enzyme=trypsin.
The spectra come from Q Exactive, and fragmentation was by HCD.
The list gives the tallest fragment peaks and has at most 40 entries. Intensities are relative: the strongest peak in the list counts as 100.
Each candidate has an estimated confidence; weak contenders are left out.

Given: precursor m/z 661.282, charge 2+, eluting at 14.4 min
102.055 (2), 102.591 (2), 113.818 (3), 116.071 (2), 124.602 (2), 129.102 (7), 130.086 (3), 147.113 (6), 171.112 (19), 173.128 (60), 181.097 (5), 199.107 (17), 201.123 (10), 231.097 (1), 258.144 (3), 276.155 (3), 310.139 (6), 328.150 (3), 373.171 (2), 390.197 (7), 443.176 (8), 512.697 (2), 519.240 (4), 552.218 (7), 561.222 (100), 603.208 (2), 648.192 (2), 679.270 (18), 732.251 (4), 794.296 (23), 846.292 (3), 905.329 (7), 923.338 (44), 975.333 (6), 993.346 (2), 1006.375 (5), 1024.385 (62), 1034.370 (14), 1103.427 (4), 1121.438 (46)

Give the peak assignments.
147.113 y1 +K, 276.155 y2 +E, 390.197 y3 +N, 519.240 y4 +E, 679.270 y5 +C[Carbamidomethyl], 794.296 y6 +D, 923.338 y7 +E, 1024.385 y8 +T, 512.697 y8^2, 1121.438 y9 +P, 561.222 y9^2, 201.123 b2 +SL, 129.102 y1-H2O, 130.086 y1-NH3, 258.144 y2-H2O, 373.171 y3-NH3, 905.329 y7-H2O, 1006.375 y8-H2O, 1103.427 y9-H2O, 552.218 y9-H2O^2, 173.128 a2, 171.112 int PT-CO, 181.097 int PT-H2O, 199.107 int PT, 231.097 int TE, 310.139 int PTE-H2O, 328.150 int PTE, 443.176 int PTED, 603.208 int PTEDC[Carbamidomethyl], 732.251 int PTEDC[Carbamidomethyl]E, 102.055 imm. E

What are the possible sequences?
1. SLPTEDC[Carbamidomethyl]ENEK [0.99]

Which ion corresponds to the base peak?
The ion at m/z 561.222 is y9^2, corresponding to the last 9 residues (PTEDCENEK), charge 2+.

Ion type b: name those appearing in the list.
b2.

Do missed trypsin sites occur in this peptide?
No site was missed.